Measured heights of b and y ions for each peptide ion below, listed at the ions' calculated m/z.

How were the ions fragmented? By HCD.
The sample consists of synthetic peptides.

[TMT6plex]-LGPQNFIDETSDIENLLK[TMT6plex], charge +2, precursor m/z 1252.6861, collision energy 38
343.254 58 b1
376.276 100 y1
400.276 42 b2
489.360 52 y2
602.444 24 y3
625.387 21 b4
716.487 30 y4
739.430 39 b5
845.529 18 y5
886.498 35 b6
958.613 20 y6
999.582 25 b7
1114.609 29 b8
1160.672 8 y8
1243.652 11 b9
1261.720 11 y9
1390.763 18 y10
1505.790 11 y11

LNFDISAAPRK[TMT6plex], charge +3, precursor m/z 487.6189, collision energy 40
228.134 29 b2
315.218 8 y3²⁺
350.737 7 y4²⁺
376.276 37 y1
386.256 16 y5²⁺
429.772 55 y6²⁺
486.314 100 y7²⁺
543.827 45 y8²⁺
617.361 38 y9²⁺
629.430 6 y3
674.383 17 y10²⁺
700.467 5 y4
771.504 7 y5
858.536 17 y6
971.620 4 y7
1086.647 5 y8

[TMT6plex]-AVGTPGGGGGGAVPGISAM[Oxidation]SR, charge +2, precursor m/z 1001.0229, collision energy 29
175.119 9 y1
262.151 5 y2
301.207 41 b1
400.276 41 b2
457.297 27 b3
558.345 100 b4
567.255 5 y5
712.419 5 b6
722.354 9 y17²⁺
769.441 5 b7
826.462 5 b8
834.414 41 y8
933.482 5 y9
940.505 5 b10
997.526 5 b11
1068.564 27 b12
1167.632 68 b13
1434.790 9 b16
1443.701 50 y17
1601.770 18 y19
1700.839 9 y20

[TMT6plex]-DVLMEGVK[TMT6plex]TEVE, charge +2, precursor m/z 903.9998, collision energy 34
345.197 100 b1
444.266 50 b2
557.350 53 b3
665.894 33 b8²⁺
688.390 27 b4
716.418 20 b9²⁺
780.939 80 b10²⁺
817.433 33 b5
830.473 40 b11²⁺
834.477 27 y5
874.454 23 b6
933.545 7 y6
973.523 20 b7
990.567 30 y7
1119.609 13 y8
1250.650 20 y9
1363.734 17 y10
1462.802 10 y11

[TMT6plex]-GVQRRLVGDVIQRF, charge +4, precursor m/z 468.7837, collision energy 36
166.086 10 y1
276.178 4 b5³⁺
322.187 4 y2
386.260 7 b2
404.245 100 b9³⁺
437.268 10 b10³⁺
450.246 34 y3
470.306 3 b6²⁺
474.963 7 b11³⁺
517.649 9 b12³⁺
519.840 4 b7²⁺
548.351 4 b8²⁺
563.330 25 y4
605.865 16 b9²⁺
655.399 19 b10²⁺
662.398 19 y5
834.447 3 y7

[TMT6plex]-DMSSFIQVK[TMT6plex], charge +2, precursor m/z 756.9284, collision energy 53
345.197 100 b1
376.276 18 y1
475.344 5 y2
476.238 23 b2
563.270 26 b3
603.403 2 y3
650.302 25 b4
797.370 6 b5
910.454 1 b6

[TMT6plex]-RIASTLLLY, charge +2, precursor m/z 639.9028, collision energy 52
182.081 47 y1
295.165 10 y2
329.216 30 b4²⁺
379.740 46 b5²⁺
386.271 100 b1
436.282 9 b6²⁺
499.355 12 b2
570.393 20 b3
622.381 44 y5
657.424 41 b4
758.472 93 b5
871.556 30 b6

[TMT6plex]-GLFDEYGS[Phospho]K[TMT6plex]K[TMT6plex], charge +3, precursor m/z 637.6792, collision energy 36
287.192 36 b1
367.270 29 y2²⁺
376.276 100 y1
400.276 35 b2
547.344 11 b3
662.371 71 b4
791.414 24 b5
900.532 4 y3
954.477 7 b6
1011.498 3 b7

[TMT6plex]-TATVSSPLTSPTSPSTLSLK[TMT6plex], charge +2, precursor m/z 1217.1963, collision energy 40
331.218 31 b1
376.276 81 y1
402.255 50 b2
489.360 29 y2
503.303 100 b3
576.392 63 y3
602.371 60 b4
689.403 59 b5
776.435 61 b6
790.524 17 y5
877.556 6 y6
974.608 70 y7
986.572 22 b8
1061.640 25 y8
1087.620 15 b9
1162.688 4 y9
1174.652 17 b10
1259.741 48 y10
1346.773 18 y11
1447.821 11 y12
1657.957 11 y14

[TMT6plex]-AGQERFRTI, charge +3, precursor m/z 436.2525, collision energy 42
120.081 36 immonium F
132.102 17 y1
233.150 12 y2
301.207 67 b1
346.714 5 y5²⁺
358.229 100 b2
386.219 20 b5²⁺
389.251 15 y3
459.753 14 b6²⁺
486.287 35 b3
503.775 5 y8²⁺
536.319 26 y4
588.328 5 b8²⁺
615.330 17 b4

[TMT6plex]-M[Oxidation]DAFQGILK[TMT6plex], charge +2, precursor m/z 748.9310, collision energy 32
376.276 100 y1
377.206 18 b1
489.360 82 y2
492.233 36 b2
563.270 18 b3
602.444 18 y3
659.465 73 y4
710.338 18 b4
787.524 45 y5
838.397 9 b5
895.418 9 b6
934.592 36 y6
1005.629 64 y7
1008.502 18 b7
1120.656 36 y8

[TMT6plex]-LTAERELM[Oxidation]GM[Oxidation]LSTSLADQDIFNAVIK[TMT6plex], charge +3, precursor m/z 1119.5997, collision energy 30
343.254 16 b1
376.276 86 y1
444.302 3 b2
465.266 5 b6²⁺
489.360 81 y2
515.339 5 b3
588.428 59 y3
595.326 3 b8²⁺
638.877 4 y9²⁺
644.382 8 b4
659.465 41 y4
697.354 8 b10²⁺
753.897 4 b11²⁺
773.508 64 y5
797.413 10 b12²⁺
831.967 3 y13²⁺
847.936 9 b13²⁺
891.452 18 b14²⁺
920.577 100 y6
929.525 4 b6
947.994 18 b15²⁺
982.549 3 y16²⁺
983.513 26 b16²⁺
1033.661 44 y7
1041.026 60 b17²⁺
1084.577 21 y18²⁺
1105.056 12 b18²⁺
1148.688 29 y8
1162.569 50 b19²⁺
1189.645 7 b8
1219.111 27 b20²⁺
1276.746 48 y9
1292.645 10 b21²⁺
1349.667 8 b22²⁺
1385.185 6 b23²⁺
1391.773 30 y10
1434.720 11 b24²⁺
1462.810 22 y11
1491.262 6 b25²⁺
1506.786 6 b11
1507.772 5 y25²⁺
1575.894 5 y12
1593.818 5 b12
1662.926 6 y13

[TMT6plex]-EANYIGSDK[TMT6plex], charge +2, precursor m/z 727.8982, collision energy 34
359.213 43 b1
376.276 100 y1
430.250 21 b2
491.303 9 y2
544.293 38 b3
578.335 9 y3
635.356 60 y4
707.356 51 b4
748.440 36 y5
820.440 36 b5
877.462 10 b6
911.504 18 y6
964.494 6 b7
1025.547 16 y7
1079.521 45 b8
1096.584 28 y8

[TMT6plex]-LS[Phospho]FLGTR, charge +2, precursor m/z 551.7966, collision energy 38
175.119 100 y1
276.167 13 y2
333.188 38 y3
343.254 45 b1
446.272 20 y4
510.253 11 b2
593.341 53 y5
657.321 5 b3
770.405 12 b4
827.427 7 b5